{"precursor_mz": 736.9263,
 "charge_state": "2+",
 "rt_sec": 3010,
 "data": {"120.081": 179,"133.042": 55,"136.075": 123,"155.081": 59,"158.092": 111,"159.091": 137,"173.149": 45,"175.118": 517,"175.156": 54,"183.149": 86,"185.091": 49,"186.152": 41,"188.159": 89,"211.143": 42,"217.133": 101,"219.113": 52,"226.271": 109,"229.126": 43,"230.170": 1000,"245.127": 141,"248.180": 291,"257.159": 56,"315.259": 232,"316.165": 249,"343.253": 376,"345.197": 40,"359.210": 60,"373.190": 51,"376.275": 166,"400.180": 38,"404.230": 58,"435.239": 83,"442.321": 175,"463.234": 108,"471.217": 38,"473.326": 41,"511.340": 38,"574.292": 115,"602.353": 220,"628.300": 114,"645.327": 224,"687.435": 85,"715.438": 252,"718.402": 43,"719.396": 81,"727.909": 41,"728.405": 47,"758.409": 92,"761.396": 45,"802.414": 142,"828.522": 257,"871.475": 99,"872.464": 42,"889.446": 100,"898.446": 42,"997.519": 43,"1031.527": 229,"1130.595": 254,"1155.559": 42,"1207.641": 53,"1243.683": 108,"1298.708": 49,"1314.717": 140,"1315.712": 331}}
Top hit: [TMT6plex]-LVC[Carbamidomethyl]LLPSSQAR (prob. 99%)
Elemental formula: C61[13C]4H114N17[15N]O18S
Mass error: -0.2 ppm
Backbone bonds with an ion: 6 of 10
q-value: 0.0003
Fragment ions: 175.118 (y1 +R), 645.327 (y6), 758.409 (y7 +L), 1031.527 (y9 +C[Carbamidomethyl]L), 1130.595 (y10 +V), 343.253 (b1 +[TMT6plex]-L), 442.321 (b2 +V), 602.353 (b3 +C[Carbamidomethyl]), 715.438 (b4 +L), 828.522 (b5 +L), 1298.708 (b10), 158.092 (y1-NH3), 229.126 (y2-NH3), 628.300 (y6-NH3), 315.259 (a1), 727.909 (parent-H2O(2+)), 728.405 (parent-NH3(2+)), 373.190 (VC[Carbamidomethyl]L internal), 400.180 (PSSQ internal), 471.217 (PSSQA internal), 133.042 (C(cam) immonium), 230.170 (tag ion)

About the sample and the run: This sample is of Homo sapiens origin. The sample: strain: SaOS-2; material: osteosarcoma cells; tmt mix: MST4 overexpression and empty vector control, three replicates each. Protein cleavage by trypsin. Recorded with HCD fragmentation (instrument: Orbitrap Fusion).